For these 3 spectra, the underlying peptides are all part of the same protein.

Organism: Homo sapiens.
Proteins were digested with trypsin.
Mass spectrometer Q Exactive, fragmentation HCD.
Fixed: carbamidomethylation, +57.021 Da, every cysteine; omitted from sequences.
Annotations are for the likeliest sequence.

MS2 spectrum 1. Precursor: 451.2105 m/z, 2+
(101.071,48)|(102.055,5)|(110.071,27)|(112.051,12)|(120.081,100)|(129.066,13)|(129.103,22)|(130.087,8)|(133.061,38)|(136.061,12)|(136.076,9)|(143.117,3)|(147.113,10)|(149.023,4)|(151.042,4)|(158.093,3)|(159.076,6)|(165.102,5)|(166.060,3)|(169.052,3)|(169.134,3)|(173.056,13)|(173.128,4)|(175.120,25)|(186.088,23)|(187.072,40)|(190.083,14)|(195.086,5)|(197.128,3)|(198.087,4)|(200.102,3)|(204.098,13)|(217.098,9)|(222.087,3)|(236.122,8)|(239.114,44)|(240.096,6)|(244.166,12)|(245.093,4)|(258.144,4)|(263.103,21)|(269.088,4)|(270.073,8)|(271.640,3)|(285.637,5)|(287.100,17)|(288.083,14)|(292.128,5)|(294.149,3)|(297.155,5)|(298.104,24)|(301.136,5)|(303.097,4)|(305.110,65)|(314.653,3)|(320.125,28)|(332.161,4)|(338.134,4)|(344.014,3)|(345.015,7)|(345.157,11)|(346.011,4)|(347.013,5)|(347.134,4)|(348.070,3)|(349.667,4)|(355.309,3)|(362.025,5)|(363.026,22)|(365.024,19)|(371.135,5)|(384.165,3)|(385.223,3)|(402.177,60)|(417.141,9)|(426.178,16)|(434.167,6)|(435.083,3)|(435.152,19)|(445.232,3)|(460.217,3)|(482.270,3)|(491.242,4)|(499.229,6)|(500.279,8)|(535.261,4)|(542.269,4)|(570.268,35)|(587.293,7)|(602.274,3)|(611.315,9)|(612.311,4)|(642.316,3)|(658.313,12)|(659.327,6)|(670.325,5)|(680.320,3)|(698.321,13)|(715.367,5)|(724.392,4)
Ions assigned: y(2) +QG = 204.098 | y(3) +Q = 332.161 | b(2) +TH = 239.114 | b(3) +Y = 402.177 | b(4) +P = 499.229 | b(5) +A = 570.268 | b(5) 2+ = 285.637 | b(6) +Q = 698.321 | b(6) 2+ = 349.667 | y(2)-H2O = 186.088 | y(2)-NH3 = 187.072 | b(3)-H2O = 384.165 | b(6)-H2O = 680.320 | a(5) = 542.269 | internal PAQ = 297.155 | internal YPAQ = 460.217 | Imm-Q = 101.071 | Imm-H = 110.071 | Imm-Y = 136.076
Candidate sequences:
1. THYPAQQG 95%

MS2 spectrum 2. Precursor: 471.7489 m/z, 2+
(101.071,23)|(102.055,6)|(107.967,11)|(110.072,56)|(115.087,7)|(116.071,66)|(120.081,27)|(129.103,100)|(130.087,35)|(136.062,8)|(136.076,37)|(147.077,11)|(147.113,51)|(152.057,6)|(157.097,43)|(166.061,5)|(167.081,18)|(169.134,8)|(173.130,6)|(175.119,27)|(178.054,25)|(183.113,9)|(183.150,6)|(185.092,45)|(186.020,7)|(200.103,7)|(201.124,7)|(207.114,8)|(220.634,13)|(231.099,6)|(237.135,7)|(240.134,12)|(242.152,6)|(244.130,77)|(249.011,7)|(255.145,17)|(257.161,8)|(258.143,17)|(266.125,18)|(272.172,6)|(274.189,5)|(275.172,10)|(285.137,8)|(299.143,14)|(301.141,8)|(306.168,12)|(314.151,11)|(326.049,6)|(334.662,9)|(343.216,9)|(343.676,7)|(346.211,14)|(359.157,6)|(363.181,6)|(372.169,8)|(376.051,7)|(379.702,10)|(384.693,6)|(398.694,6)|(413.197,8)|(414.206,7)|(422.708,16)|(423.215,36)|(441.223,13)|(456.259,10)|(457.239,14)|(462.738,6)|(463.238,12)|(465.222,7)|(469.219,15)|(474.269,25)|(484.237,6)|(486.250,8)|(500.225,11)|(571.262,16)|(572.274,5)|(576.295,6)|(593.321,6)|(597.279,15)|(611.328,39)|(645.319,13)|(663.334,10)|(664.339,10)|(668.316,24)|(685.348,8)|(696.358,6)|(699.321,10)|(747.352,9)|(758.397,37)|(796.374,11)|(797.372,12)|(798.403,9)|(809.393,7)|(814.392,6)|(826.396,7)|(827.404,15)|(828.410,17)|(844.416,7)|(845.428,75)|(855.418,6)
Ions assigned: y(1) +K = 147.113 | y(2) +Q = 275.172 | y(3) +A = 346.211 | y(4) +Q = 474.269 | y(5) +H = 611.328 | y(5) 2+ = 306.168 | y(6) +F = 758.397 | y(6) 2+ = 379.702 | y(7) +S = 845.428 | y(7) 2+ = 423.215 | b(2) +PS = 185.092 | b(4) +FH = 469.219 | b(5) +Q = 597.279 | b(5) 2+ = 299.143 | b(6) +A = 668.316 | b(6) 2+ = 334.662 | b(7) +Q = 796.374 | b(7) 2+ = 398.694 | y(1)-H2O = 129.103 | y(1)-NH3 = 130.087 | y(2)-H2O = 257.161 | y(2)-NH3 = 258.143 | y(4)-H2O = 456.259 | y(4)-NH3 = 457.239 | b(2)-H2O = 167.081 | b(3)-H2O = 314.151 | a(2) = 157.097 | a(4) = 441.223 | parent-H2O 2+ = 462.738 | internal QA = 200.103 | internal HQ = 266.125 | internal FH = 285.137 | internal SFH = 372.169 | internal FHQ = 413.197 | internal HQAQ = 465.222 | internal SFHQ = 500.225 | Imm-Q = 101.071 | Imm-H = 110.072 | Imm-F = 120.081
Candidate sequences:
1. PSFHQAQK 90%

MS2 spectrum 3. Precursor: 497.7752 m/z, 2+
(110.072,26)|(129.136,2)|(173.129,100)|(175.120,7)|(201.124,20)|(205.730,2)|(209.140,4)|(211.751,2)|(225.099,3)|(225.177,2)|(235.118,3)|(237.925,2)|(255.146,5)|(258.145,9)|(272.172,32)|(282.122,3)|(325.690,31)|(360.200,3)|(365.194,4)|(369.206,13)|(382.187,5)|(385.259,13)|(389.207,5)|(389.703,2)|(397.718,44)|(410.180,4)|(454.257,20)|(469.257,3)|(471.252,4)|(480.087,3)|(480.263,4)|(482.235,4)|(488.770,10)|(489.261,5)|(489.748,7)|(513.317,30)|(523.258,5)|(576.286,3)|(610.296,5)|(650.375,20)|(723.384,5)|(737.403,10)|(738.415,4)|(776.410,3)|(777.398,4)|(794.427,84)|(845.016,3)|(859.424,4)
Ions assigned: y(1) +R = 175.120 | y(2) +P = 272.172 | y(3) +L = 385.259 | y(4) +Q = 513.317 | y(5) +H = 650.375 | y(5) 2+ = 325.690 | y(6) +S = 737.403 | y(6) 2+ = 369.206 | y(7) +G = 794.427 | y(7) 2+ = 397.718 | y(8) 2+ +L = 454.257 | b(2) +SL = 201.124 | b(3) +G = 258.145 | b(5) +SH = 482.235 | b(6) +Q = 610.296 | b(7) +L = 723.384 | y(2)-NH3 = 255.146 | y(6)-H2O 2+ = 360.200 | y(7)-H2O = 776.410 | y(7)-NH3 = 777.398 | y(7)-NH3 2+ = 389.207 | a(2) = 173.129 | parent-H2O 2+ = 488.770 | parent-NH3 2+ = 489.261 | internal SH = 225.099 | internal GSH = 282.122 | internal GSHQ = 410.180 | Imm-H = 110.072
Candidate sequences:
1. SLGSHQLPR 99%

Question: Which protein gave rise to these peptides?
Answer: BAG family molecular chaperone regulator 3 (BAG3, O95817).

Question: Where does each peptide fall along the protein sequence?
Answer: SLGSHQLPR (195-203), PSFHQAQK (223-230), THYPAQQG (231-238).

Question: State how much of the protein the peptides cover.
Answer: Of 575 residues, they cover 25 (4%).